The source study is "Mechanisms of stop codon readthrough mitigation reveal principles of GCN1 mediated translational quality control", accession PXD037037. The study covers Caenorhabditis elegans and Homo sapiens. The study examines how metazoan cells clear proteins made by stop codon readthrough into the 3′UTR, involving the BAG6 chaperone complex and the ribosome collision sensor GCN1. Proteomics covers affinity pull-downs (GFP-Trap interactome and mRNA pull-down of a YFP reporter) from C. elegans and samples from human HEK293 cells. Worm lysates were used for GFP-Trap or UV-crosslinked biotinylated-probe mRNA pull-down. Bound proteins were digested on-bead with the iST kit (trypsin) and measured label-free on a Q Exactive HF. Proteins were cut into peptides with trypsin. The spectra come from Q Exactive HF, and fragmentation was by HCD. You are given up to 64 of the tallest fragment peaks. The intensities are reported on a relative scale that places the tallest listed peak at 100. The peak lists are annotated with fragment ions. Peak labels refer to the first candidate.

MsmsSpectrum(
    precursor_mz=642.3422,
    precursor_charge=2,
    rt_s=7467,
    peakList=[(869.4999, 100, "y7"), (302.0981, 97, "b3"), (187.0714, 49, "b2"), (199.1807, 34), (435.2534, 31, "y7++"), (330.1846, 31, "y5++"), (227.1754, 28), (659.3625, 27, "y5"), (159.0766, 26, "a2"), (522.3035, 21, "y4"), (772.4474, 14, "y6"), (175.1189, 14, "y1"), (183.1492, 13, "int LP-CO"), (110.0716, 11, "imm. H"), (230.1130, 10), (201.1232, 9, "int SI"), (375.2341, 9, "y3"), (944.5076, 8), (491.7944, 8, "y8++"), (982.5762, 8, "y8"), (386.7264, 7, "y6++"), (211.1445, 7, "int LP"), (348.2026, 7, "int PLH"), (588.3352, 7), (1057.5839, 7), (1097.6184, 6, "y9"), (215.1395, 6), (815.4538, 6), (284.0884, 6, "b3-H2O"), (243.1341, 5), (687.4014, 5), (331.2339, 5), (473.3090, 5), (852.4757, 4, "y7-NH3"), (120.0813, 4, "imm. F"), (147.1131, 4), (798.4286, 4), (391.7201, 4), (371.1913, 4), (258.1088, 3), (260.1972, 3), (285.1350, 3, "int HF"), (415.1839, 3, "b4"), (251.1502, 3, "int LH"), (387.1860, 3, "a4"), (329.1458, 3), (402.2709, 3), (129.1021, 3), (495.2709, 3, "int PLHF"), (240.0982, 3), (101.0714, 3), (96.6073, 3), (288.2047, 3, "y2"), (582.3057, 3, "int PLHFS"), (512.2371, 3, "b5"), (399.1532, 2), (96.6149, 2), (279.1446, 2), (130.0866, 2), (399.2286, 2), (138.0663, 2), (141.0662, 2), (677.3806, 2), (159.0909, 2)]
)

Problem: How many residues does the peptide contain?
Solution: 11 residues in total.

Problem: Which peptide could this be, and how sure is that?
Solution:
1) DADLPLHFSIR (very strong, 99%)
Probably mixed in: LLLEQVDAAALK/2 at m/z 642.38, with 147.1131 -> y1, 227.1754 -> b2, 260.1972 -> y2, 331.2339 -> y3, 402.2709 -> y4, 473.3090 -> y5, 588.3352 -> y6, 687.4014 -> y7, 944.5076 -> y9, 1057.5839 -> y10